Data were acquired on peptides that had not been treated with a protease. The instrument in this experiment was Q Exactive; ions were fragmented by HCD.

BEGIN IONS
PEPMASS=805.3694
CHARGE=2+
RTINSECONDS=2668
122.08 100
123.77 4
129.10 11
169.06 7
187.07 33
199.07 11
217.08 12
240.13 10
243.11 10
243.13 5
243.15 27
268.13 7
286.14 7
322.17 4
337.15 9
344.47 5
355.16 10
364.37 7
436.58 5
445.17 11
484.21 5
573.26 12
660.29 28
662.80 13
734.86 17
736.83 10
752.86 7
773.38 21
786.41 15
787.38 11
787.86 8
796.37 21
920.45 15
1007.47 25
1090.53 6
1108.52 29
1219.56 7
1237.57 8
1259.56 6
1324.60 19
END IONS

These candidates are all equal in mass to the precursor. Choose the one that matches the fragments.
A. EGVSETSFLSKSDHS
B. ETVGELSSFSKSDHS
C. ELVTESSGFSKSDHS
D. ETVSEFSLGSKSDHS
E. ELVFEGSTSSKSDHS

A. For the b and y ions, the match counts are 13 for A, 5 for B, 6 for C, 5 for D and 6 for E.

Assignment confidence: 99%
Fragment ions:
243.11 y2
445.17 y4
573.26 y5
660.29 y6
773.38 y7
920.45 y8
1007.47 y9
1108.52 y10
1237.57 y11
1324.60 y12
662.80 y12^2
187.07 b2
286.14 b3
1090.53 y10-H2O
1219.56 y11-H2O
169.06 b2-H2O
268.13 b3-H2O
355.16 b4-H2O
484.21 b5-H2O
796.37 parent-H2O^2
199.07 int SE-H2O
217.08 int SE